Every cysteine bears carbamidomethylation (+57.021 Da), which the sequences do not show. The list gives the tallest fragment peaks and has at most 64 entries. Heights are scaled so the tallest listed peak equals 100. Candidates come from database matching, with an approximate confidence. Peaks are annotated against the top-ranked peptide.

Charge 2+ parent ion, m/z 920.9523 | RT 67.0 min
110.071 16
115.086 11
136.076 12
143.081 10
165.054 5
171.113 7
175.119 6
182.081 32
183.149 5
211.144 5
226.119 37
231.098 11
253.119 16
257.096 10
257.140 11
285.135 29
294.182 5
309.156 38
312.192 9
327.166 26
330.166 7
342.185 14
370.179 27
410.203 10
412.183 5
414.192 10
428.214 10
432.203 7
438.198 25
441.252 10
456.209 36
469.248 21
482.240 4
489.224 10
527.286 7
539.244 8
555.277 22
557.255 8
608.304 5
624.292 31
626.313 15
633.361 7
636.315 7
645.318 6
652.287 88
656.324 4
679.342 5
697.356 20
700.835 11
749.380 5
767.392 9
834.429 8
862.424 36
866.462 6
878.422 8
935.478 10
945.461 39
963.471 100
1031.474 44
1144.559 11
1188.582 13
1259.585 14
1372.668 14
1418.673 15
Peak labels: 110.071 -> immonium H; 115.086 -> int. AA-CO; 136.076 -> immonium Y; 143.081 -> int. AA; 171.113 -> int. VA; 182.081 -> y1; 183.149 -> int. PI-CO; 211.144 -> int. PI; 226.119 -> int. PQ; 231.098 -> int. TE; 253.119 -> y2; 257.140 -> a2; 285.135 -> b2; 294.182 -> int. PIT-H2O; 309.156 -> int. TPQ-H2O; 312.192 -> int. PIT; 327.166 -> int. TPQ; 330.166 -> int. TEV; 414.192 -> b3-H2O; 428.214 -> int. TPQT; 432.203 -> b3; 456.209 -> int. PQTE; 482.240 -> b8²⁺; 489.224 -> b4; 555.277 -> int. PQTEV; 624.292 -> a5; 626.313 -> int. PQTEVA; 636.315 -> b11-H2O²⁺; 645.318 -> b11²⁺; 652.287 -> b5; 700.835 -> b12-H2O²⁺; 834.429 -> a7; 862.424 -> b7; 878.422 -> y8; 935.478 -> a8; 945.461 -> b8-H2O; 963.471 -> b8; 1188.582 -> b10; 1418.673 -> b12
Assignment: HFFGYPITPQTEVAAY 0.99
Modifications: none
Elemental formula: C89H121N19O24
Calculated mass: 1839.8832 Da
Precursor mass error: +3.7 ppm
Matched intensity: 72%
Backbone bonds with an ion: 11 of 15
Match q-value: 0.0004
Protein: 3-methyl-2-oxobutanoate dehydrogenase subunit VorB (vorB, A0A857DJL7)
Protein's organism: Dehalobacter restrictus
Peptide ends: one end was not made by the enzyme

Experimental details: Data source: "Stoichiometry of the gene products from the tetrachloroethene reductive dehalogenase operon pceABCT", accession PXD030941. Organism(s): Dehalobacter restrictus. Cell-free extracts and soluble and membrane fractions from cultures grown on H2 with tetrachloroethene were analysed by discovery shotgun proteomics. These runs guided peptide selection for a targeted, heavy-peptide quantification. Peptides were generated by digestion with trypsin. Recorded with HCD fragmentation (instrument: Orbitrap Exploris 480).